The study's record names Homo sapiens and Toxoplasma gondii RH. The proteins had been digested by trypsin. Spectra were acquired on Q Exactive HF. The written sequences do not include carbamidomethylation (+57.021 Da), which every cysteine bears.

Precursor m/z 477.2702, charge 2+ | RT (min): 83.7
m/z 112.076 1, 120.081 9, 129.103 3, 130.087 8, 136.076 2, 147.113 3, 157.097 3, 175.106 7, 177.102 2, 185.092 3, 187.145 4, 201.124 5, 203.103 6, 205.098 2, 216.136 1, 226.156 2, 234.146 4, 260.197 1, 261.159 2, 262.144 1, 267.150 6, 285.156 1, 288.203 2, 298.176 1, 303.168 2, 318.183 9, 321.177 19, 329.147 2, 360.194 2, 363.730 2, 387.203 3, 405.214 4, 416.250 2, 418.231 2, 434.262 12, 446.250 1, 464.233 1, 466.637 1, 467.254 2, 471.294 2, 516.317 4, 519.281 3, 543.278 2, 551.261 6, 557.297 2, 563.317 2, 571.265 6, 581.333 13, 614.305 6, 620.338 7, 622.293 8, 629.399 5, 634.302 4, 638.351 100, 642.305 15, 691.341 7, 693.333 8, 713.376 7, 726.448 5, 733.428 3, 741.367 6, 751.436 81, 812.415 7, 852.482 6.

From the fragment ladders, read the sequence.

Precursor m/z 477.2702, charge 2+, neutral mass 952.526 Da.

y ions in order from the C-terminus, measured from water plus a proton (19.018):
y1 147.113: +128.095 = K
y2 234.146: +87.033 = S
y3 321.177: +87.031 = S
y4 434.262: +113.085 = L/I
y5 581.333: +147.071 = F
y6 638.351: +57.018 = G
y7 751.436: +113.085 = L/I
y8 852.482: +101.046 = T
MH+ exceeds the last y ion by 101.05, corresponding to T

The peptide TTIGFLSSK is the match, with a theoretical mass of 952.523 Da. The steps do not tell L from I, so the letters chosen there are not shown by the ladders.

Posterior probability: 0.99
Peak annotations: 120.081: Imm-F; 129.103: y1-H2O; 130.087: y1-NH3; 147.113: y1; 175.106: a2; 177.102: internal-GF-CO; 185.092: b2-H2O; 201.124: internal-LS; 203.103: b2; 205.098: internal-GF; 216.136: y2-H2O; 234.146: y2; 261.159: internal-FL; 298.176: b3-H2O; 303.168: y3-H2O; 318.183: internal-IGF; 321.177: y3; 405.214: internal-GFLS; 416.250: y4-H2O; 418.231: y8-NH3 2+; 434.262: y4; 563.317: y5-H2O; 581.333: y5; 620.338: y6-H2O; 638.351: y6; 733.428: y7-H2O; 751.436: y7; 852.482: y8